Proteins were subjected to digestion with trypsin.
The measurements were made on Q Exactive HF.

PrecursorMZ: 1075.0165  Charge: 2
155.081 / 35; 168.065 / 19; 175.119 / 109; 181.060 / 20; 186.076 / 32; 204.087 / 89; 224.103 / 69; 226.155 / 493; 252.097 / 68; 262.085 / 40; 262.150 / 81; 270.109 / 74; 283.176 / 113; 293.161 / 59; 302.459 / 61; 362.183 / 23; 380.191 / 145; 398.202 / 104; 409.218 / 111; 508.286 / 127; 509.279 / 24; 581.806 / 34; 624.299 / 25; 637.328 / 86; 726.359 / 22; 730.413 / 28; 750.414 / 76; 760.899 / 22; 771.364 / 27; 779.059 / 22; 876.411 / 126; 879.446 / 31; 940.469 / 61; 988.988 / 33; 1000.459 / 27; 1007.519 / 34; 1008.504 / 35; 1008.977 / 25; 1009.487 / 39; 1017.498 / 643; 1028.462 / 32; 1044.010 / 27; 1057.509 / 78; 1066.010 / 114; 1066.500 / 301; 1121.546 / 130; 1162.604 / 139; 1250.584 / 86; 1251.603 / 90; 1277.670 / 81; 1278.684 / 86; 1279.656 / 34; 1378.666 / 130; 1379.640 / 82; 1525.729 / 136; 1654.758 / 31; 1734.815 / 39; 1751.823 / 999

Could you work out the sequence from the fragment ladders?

The precursor is at m/z 1075.0165, its charge is 2+, and its neutral mass is 2148.018 Da.

y series, read from the C-terminus, starting from water plus a proton (19.018):
y1 175.119: +156.101 = R
y2 262.150: +87.031 = S
y3 409.218: +147.068 = F
y4 508.286: +99.068 = V
y5 637.328: +129.042 = E
y6 750.414: +113.086 = L/I
y7 879.446: +129.032 = E
y8 1007.519: +128.073 = Q
y9 1121.546: +114.027 = N
y10 1250.584: +129.038 = E
y12 1525.729: +275.145 = a gap that fits F + K, or F + Q, or K + M(+15.99) (order open)
y13 1654.758: +129.029 = E
y14 1751.823: +97.065 = P
End of the y ladder to MH+: 397.20 = a stretch that the mass alone does not identify

The b ladder begins at 1.007 (a proton) and is read from the N-terminus:
b 270.109: +269.102 = a stretch that the mass alone does not identify
b 398.202: +128.093 = K
b 624.299: +226.097 = a gap that fits E + P (order open)
b 771.364: +147.065 = F
b 1028.462: +257.098 = a gap that fits A + W, or C(+57.02) + P, or E + Q (order open)

Between the cleavages of b 771.364 and y 1250.584, by the precursor mass: 128.08 = Q

Partial sequence: {269.102}KPEFQENQELEVFSR. L stands for leucine or isoleucine, which have the same mass.

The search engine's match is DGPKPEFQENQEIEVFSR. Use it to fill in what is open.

- DGP: calculated 269.101, observed 269.102
The peptide's calculated mass is 2148.012 Da.

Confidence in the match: secure
Fragment ions:
y14	1751.823
y17²⁺	1017.498
internal-PK	226.155
prec-NH3²⁺	1066.500
b4-H2O	380.191
y12	1525.729
y11	1378.666
y9	1121.546
y4	508.286
y14²⁺	876.411
prec-H2O²⁺	1066.010
internal-GPK	283.176
y3	409.218
y1	175.119
b4	398.202
y10	1250.584
y5	637.328
y2	262.150
y6	750.414
b3	270.109
b3-H2O	252.097
y15²⁺	940.469
y14-NH3	1734.815
y17-NH3²⁺ M+1	1009.487
y17-H2O²⁺	1008.504
internal-GP	155.081
y8	1007.519
y16²⁺	988.988
b9	1028.462
y13	1654.758
y7	879.446
b7	771.364
b6	624.299
y17-NH3²⁺	1008.977